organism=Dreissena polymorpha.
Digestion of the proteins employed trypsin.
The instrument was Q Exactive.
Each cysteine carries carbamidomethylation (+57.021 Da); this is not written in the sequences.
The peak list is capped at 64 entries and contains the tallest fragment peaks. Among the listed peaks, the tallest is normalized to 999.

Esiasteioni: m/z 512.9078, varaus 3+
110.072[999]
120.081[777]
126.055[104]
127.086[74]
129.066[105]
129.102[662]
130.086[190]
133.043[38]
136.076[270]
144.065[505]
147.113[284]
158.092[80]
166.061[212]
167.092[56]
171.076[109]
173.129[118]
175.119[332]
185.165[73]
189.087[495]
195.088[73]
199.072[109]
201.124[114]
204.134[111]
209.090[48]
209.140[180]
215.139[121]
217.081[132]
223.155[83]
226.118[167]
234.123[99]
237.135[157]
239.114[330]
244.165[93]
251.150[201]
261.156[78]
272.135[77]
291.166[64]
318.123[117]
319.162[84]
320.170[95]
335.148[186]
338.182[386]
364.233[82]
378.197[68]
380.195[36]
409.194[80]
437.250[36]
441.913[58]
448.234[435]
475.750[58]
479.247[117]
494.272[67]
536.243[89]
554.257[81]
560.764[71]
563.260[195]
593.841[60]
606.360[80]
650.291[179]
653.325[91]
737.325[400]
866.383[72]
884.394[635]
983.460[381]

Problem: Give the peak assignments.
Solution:
- 110.072: Imm-H
- 120.081: Imm-F
- 884.394: y7
- 189.087: a2
- 448.234: y3
- 737.325: y6
- 338.182: internal VTH
- 983.460: y8
- 175.119: y1
- 239.114: internal TH
- 563.260: y4
- 335.148: y2
- 209.140: internal HV-CO
- 650.291: y5
- 237.135: internal HV
- 217.081: b2
- 173.129: internal TV-CO
- 318.123: y2-NH3
- 201.124: internal TV
- 199.072: b2-H2O
- 320.170: internal VTH-H2O
- 653.325: b6
- 536.243: b5-H2O
- 554.257: b5
- 158.092: y1-NH3
- 866.383: y7-H2O
- 560.764: y9++
- 133.043: Imm-C(cam)
- 437.250: internal VTHV

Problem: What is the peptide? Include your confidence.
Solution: DTVTHVFSSDICR
ID confidence: firm, 99%